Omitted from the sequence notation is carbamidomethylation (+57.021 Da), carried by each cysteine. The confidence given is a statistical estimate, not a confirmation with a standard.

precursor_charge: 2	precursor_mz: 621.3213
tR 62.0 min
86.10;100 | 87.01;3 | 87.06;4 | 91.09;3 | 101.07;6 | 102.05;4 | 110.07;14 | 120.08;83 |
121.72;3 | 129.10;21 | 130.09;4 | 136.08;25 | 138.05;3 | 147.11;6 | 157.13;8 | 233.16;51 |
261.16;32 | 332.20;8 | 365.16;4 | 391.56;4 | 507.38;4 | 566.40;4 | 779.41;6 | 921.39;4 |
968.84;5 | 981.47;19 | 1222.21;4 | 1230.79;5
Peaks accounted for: 86.10 imm L/I, 120.08 imm F, 233.16 a2+, 261.16 b2+, 129.10 y1-H2O+, 981.47 b9+, 332.20 b3+, 147.11 y1+, 779.41 y7+, 130.09 y1-NH3+, 87.06 imm N
Sequences that fit:
  FLAMNTGFVNK | 99%
PTMs: none | Molecular formula: C57H88N14O15S | Calculated mass: 1240.6274 Da | Precursor mass error: +0.5 ppm | Bond coverage: 5 of 10 | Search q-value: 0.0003 | Neutral mass: 1240.628 Da | Order not fixed by the main ion series: F1-L2, N5-V9

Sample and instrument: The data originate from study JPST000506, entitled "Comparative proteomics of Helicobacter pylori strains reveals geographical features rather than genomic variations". The peptides result from digestion with trypsin.